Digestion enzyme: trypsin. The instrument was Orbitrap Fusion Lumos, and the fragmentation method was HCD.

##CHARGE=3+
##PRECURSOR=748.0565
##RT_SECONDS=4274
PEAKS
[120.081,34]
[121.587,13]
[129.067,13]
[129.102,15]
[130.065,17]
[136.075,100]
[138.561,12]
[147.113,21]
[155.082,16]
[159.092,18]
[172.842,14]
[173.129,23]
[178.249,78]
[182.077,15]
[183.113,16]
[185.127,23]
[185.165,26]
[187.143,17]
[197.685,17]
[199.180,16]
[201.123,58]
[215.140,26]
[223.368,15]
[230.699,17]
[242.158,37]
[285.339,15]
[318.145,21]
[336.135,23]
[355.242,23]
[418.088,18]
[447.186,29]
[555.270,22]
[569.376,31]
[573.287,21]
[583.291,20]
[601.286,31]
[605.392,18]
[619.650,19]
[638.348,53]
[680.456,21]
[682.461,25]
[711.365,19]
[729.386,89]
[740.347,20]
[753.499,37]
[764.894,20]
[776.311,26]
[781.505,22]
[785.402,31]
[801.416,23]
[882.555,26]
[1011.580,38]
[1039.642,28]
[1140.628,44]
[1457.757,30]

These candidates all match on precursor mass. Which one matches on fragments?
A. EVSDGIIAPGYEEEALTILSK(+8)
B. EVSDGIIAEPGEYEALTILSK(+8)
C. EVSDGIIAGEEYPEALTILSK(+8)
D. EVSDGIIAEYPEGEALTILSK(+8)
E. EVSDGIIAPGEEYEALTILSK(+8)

EVSDGIIAPGYEEEALTILSK(+8), option A. b and y ions matched: 13 for A, 11 for B, 11 for C, 11 for D and 11 for E.

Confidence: 0.99
Fragment ions: immonium Y = 136.075, int. PG = 155.082, int. IA = 185.127, int. LT-CO = 187.143, a2 = 201.123, int. LT = 215.140, y2 = 242.158, int. PGY = 318.145, y3 = 355.242, int. PGYE = 447.186, y5 = 569.376, a6 = 573.287, b6 = 601.286, y6 = 682.461, y13++ = 729.386, y7 = 753.499, y14++ = 764.894, b8 = 785.402, y8 = 882.555, y9 = 1011.580, y10 = 1140.628, y13 = 1457.757